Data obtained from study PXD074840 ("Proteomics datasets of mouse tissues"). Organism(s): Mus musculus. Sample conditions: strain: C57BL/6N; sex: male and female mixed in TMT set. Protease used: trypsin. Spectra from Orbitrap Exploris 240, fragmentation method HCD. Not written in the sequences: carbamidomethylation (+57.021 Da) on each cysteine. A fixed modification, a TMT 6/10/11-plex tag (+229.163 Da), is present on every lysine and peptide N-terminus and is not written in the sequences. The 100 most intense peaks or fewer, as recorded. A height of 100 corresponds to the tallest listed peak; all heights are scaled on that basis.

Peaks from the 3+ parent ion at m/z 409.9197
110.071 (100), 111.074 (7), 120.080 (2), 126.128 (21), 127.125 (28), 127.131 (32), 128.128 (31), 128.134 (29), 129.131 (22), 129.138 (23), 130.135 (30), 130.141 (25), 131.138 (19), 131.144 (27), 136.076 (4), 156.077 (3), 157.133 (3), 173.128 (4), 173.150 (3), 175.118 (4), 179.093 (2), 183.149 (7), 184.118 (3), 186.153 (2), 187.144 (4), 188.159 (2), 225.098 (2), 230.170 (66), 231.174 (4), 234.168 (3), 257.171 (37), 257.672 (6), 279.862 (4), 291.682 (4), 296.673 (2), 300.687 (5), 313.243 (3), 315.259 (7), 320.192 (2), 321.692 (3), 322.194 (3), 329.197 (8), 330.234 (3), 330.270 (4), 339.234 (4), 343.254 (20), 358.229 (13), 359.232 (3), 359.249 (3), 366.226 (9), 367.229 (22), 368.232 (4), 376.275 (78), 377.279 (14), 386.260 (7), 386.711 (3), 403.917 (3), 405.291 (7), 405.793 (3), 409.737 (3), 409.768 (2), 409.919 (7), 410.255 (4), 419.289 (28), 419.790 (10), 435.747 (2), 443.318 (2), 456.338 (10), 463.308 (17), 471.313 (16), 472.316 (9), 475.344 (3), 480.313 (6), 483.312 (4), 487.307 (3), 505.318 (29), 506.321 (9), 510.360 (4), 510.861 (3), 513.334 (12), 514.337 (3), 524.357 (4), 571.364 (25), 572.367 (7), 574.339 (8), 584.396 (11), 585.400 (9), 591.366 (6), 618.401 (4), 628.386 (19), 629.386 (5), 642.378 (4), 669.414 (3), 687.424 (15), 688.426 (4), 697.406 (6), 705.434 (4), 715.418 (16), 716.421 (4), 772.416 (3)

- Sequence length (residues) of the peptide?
  7 residues long.

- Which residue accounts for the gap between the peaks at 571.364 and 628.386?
  Spacing 57.022 -> glycine (G), residue mass 57.021.

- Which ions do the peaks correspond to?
  376.275: y1 +K; 513.334: y2 +H; 257.171: y2^2; 300.687: y3^2 +S; 329.197: y4^2 +G; 772.416: y5 +D; 386.711: y5^2; 343.254: b1 +L; 456.338: b2 +I; 571.364: b3 +D; 628.386: b4 +G; 715.418: b5 +S; 359.249: y1-17; 291.682: y3-18^2; 320.192: y4-18^2; 697.406: b5-18; 315.259: a1; 687.424: a5; 403.917: precursor-18^3; 409.919: precursor^3; 225.098: internal SH; 110.071: Imm-H; 230.170: intact tag; 126.128: reporter; 127.125: reporter; 127.131: reporter; 128.128: reporter; 128.134: reporter; 129.131: reporter; 129.138: reporter; 130.135: reporter; 130.141: reporter; 131.138: reporter; 131.144: reporter; 111.074: Imm-H 13C; 231.174: intact tag 13C; 257.672: y2^2 13C; 377.279: y1 13C; 410.255: precursor^3 13C; 514.337: y2 13C; 572.367: b3 13C; 629.386: b4 13C; 688.426: a5 13C; 716.421: b5 13C

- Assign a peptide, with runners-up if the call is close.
  #1 LIDGSHK	99%

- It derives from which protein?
  Glutathione S-transferase Mu 3 (Gstm3, P19639), residues 63 to 69 (shared; other genes: 6).

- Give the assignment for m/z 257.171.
  The peak at m/z 257.171 is the ion y2^2, which here means the last 2 residues (HK), charge 2+.

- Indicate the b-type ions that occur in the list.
  b1, b2, b3, b4 and b5.